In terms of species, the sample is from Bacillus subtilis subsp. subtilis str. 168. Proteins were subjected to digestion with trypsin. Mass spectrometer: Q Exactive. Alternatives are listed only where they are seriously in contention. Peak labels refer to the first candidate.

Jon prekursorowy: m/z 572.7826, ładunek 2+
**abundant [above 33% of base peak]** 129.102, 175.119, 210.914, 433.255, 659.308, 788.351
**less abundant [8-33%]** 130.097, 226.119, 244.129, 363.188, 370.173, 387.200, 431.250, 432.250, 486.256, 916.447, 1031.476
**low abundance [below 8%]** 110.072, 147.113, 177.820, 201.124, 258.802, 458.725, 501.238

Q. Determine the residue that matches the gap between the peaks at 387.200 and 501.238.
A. Peak-to-peak difference 114.038; matches asparagine (N), residue mass 114.043.

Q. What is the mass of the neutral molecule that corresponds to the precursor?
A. Take the m/z, subtract 1.00728, multiply what remains by 2, and you get 1143.551 Da.

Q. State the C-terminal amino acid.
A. R, arginine.

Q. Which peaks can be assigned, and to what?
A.
  659.308 y6
  175.119 y1
  788.351 y7
  244.129 internal DK
  387.200 y3
  370.173 y3-NH3
  1031.476 y9
  486.256 b4
  916.447 y8
  458.725 y8++
  501.238 y4
  201.124 a2

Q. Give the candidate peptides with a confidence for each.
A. IDKESANPDR
Probability correct: 0.99

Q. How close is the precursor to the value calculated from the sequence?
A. The error is -1.2 ppm relative to the theoretical m/z of 572.7833.

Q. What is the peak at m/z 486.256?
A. The peak at m/z 486.256 is assigned to b4, which represents the first 4 residues (IDKE), charge 1+.

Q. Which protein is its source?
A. Translation initiation factor IF-2 (infB, P17889), residues 328 to 337.

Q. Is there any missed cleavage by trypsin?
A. 1 missed, following K3.